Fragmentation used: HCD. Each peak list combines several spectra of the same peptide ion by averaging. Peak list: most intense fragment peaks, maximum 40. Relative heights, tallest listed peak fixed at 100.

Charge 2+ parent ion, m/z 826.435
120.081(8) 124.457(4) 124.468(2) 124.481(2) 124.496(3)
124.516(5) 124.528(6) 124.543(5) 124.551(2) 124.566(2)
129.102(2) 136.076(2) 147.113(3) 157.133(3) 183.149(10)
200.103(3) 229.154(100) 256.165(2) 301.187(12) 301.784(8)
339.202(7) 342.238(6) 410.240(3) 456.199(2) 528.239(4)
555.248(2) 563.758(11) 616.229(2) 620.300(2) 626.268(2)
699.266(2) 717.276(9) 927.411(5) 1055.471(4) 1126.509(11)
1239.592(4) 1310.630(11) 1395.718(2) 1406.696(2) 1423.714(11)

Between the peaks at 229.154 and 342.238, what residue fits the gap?
A gap of 113.084 fits leucine or isoleucine (L/I), residue mass 113.084.

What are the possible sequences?
GFHNC[Carbamidomethyl]TPIQALALPL 99%

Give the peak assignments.
m/z 229.154: y2
m/z 1423.714: b13
m/z 1126.509: b10
m/z 1310.630: b12
m/z 563.758: b10(2+)
m/z 717.276: b6
m/z 120.081: immonium F
m/z 339.202: internal PIQ
m/z 342.238: y3
m/z 927.411: b8
m/z 1239.592: b11
m/z 1055.471: b9
m/z 528.239: b9(2+)
m/z 200.103: internal QA
m/z 410.240: internal PIQA
m/z 256.165: internal ALA
m/z 699.266: b6-18
m/z 616.229: b5
m/z 1395.718: a13
m/z 555.248: b10-17(2+)
m/z 456.199: b4
m/z 1406.696: b13-17
m/z 620.300: b11(2+)

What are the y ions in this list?
y2 and y3.

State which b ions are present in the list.
b4, b5, b6, b8, b9, b10, b11, b12 and b13.